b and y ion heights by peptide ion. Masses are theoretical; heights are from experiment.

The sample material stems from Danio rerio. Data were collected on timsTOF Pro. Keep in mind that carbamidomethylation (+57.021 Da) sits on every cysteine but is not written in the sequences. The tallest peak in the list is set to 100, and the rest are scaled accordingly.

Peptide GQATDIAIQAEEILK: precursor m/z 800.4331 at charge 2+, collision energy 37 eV
257.124;24.6 (b3), 260.197;30.6 (y2), 358.172;14.2 (b4), 373.281;42.5 (y3), 473.199;100.0 (b5), 502.324;51.5 (y4), 586.283;64.2 (b6), 631.366;29.1 (y5), 657.320;62.7 (b7), 702.403;67.9 (y6)
770.404;41.8 (b8), 830.462;80.6 (y7), 898.463;14.2 (b9), 943.546;96.3 (y8), 969.500;23.1 (b10), 1014.583;54.5 (y9), 1098.543;48.5 (b11), 1127.667;17.9 (y10), 1227.585;6.7 (b12), 1242.694;9.7 (y11)
1340.669;7.5 (b13), 1343.742;9.7 (y12), 1414.779;7.5 (y13)

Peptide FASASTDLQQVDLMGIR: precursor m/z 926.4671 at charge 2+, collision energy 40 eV
306.145;43.8 (b3), 345.224;15.6 (y3), 377.182;31.2 (b4), 476.265;85.9 (y4), 589.349;34.4 (y5), 680.289;59.4 (b7), 704.376;56.2 (y6), 793.373;40.6 (b8), 803.444;32.8 (y7), 921.431;100.0 (b9)
931.503;51.6 (y8), 1059.562;51.6 (y9), 1172.646;54.7 (y10), 1287.673;35.9 (y11), 1475.752;59.4 (y13)

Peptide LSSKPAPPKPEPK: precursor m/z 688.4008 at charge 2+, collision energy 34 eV
244.166;46.0 (y2), 416.250;7.3 (b4), 470.261;49.3 (y4), 513.303;6.0 (b5), 584.340;54.0 (b6), 598.356;31.3 (y5), 681.393;22.7 (b7), 695.409;13.3 (y6), 792.461;100.0 (y7), 863.499;17.3 (y8)
906.541;13.3 (b9), 960.551;62.0 (y9), 1132.636;14.7 (b11)